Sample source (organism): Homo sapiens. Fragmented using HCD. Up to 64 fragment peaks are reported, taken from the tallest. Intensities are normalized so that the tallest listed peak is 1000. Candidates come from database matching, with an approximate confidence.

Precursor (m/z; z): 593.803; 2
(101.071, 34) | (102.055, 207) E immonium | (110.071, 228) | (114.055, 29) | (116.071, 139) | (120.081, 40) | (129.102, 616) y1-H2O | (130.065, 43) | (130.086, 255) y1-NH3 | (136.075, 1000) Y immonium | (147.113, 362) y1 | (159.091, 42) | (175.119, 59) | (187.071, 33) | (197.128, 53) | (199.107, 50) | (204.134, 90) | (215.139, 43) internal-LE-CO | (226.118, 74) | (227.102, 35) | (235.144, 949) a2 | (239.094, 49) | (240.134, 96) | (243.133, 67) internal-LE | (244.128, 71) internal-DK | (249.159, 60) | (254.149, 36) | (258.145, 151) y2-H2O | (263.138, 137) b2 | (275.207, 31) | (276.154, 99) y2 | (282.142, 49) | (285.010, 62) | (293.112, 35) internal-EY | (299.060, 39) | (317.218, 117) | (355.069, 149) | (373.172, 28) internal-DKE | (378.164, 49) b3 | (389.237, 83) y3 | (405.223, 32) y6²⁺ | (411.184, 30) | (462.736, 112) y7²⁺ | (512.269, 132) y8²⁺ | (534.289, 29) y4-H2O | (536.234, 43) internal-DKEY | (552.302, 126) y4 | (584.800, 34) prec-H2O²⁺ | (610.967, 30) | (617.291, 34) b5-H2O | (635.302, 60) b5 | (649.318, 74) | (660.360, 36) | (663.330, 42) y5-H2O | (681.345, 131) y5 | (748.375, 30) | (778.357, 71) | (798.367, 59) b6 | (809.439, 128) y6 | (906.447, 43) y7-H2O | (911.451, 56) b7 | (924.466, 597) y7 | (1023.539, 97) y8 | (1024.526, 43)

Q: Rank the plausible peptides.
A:
1) YVDKEYLEK - secure, 99%

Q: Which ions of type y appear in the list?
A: y1, y2, y3, y4, y5, y6, y7 and y8.

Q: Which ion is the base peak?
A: Ion: Y immonium. m/z: 136.075. Corresponds to the immonium ion of tyrosine.

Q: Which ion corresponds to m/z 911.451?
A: Assignment for m/z 911.451: b7, i.e. the first 7 residues (YVDKEYL), charge 1+.

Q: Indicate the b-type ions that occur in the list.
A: b2, b3, b5, b6 and b7.